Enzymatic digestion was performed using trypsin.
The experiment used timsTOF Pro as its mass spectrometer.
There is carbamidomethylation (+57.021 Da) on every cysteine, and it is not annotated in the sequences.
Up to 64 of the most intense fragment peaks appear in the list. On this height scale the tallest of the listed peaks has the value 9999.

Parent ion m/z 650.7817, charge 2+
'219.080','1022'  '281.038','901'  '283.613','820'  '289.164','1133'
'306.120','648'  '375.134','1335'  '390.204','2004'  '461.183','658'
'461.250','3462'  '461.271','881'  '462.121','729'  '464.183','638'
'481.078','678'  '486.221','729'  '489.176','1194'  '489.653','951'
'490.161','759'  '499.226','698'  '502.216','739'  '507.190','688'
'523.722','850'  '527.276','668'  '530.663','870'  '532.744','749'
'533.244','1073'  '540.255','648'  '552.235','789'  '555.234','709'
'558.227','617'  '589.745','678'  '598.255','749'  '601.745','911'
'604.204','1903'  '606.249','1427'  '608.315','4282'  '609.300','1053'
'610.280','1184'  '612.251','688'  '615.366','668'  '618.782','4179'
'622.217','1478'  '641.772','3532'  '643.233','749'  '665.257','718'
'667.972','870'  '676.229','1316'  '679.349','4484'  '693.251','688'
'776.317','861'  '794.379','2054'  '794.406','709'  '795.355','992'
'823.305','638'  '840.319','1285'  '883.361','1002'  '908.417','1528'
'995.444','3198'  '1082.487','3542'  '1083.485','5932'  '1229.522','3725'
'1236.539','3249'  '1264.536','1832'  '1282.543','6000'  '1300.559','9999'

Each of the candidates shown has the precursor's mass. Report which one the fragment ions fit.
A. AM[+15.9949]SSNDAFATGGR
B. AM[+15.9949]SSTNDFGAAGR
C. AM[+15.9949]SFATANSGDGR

A = AM[+15.9949]SSNDAFATGGR.

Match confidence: 99%
Annotated peaks:
289.164 y3
390.204 y4
461.250 y5
608.315 y6
679.349 y7
794.379 y8
908.417 y9
995.444 y10
1082.487 y11
1229.522 y12
219.080 b2
507.190 b5
622.217 b6
693.251 b7
840.319 b8
532.744 y11-H2O++
533.244 y11-NH3++
606.249 y12-H2O++
375.134 b4-H2O
489.176 b5-H2O
490.161 b5-NH3
604.204 b6-H2O
676.229 b7-NH3
776.317 b8-CH4SO
823.305 b8-NH3
665.257 a7
618.782 prec-CH4SO++
641.772 prec-H2O++
1300.559 prec